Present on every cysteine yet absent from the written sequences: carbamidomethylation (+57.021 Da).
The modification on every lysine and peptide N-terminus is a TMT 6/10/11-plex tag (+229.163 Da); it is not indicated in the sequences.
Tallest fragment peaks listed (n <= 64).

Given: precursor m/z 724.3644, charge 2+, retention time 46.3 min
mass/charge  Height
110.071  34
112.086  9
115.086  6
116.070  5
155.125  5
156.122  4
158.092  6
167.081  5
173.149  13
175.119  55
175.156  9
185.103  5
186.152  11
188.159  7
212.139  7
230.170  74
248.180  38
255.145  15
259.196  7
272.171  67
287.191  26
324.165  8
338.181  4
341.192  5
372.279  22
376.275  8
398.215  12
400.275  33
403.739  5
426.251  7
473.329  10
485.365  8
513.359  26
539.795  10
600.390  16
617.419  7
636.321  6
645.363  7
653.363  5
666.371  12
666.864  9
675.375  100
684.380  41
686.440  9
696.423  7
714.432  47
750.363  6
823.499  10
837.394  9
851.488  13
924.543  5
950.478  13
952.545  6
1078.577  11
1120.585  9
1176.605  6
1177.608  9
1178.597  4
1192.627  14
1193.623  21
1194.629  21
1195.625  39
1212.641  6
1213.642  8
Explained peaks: y1 +R at 175.119 | y2 +P at 272.171 | b1 +G at 287.191 | b2 +L at 400.275 | b3 +L at 513.359 | b4 +S at 600.390 | b5 +N at 714.432 | b6 +H at 851.488 | b6^2 at 426.251 | b7 +T at 952.545 | y1-NH3 at 158.092 | y2-NH3 at 255.145 | y3-H3PO4 at 341.192 | y4-H3PO4 at 398.215 | y6-H3PO4 at 636.321 | y7-H3PO4 at 750.363 | y8-H3PO4 at 837.394 | y9-H3PO4 at 950.478 | b5-H2O at 696.423 | b9-H3PO4 at 1078.577 | b9-H3PO4^2 at 539.795 | a1 at 259.196 | a2 at 372.279 | a3 at 485.365 | a5 at 686.440 | a6 at 823.499 | a7 at 924.543 | parent-H3PO4^2 at 675.375 | imm(H) at 110.071 | imm(R-NH3) at 112.086 | tag ion at 230.170
Rank 1: GLLSNHTGS(+79.97)PR, 0.99
PTMs: phosphorylation on S9
Theoretical neutral mass: 1446.7183 Da
Error: -2.8 ppm
Share of listed intensity explained: 65%
Bond coverage: 9 of 10
Protein match: Chromatin assembly factor 1 subunit A (CHAF1A, Q13111)
Order not fixed by the main ion series: G8-S9

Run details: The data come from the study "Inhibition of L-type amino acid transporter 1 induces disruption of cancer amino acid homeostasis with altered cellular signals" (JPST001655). Organism of origin: Homo sapiens. Conditions of this sample: material: biliary tract cancer cells; strain: KKU-100; time: 15 min; extract: Fe(III)-IMAC phosphopeptide enrichment. Peptides were produced with trypsin as the protease. Note that the instrument was Q Exactive.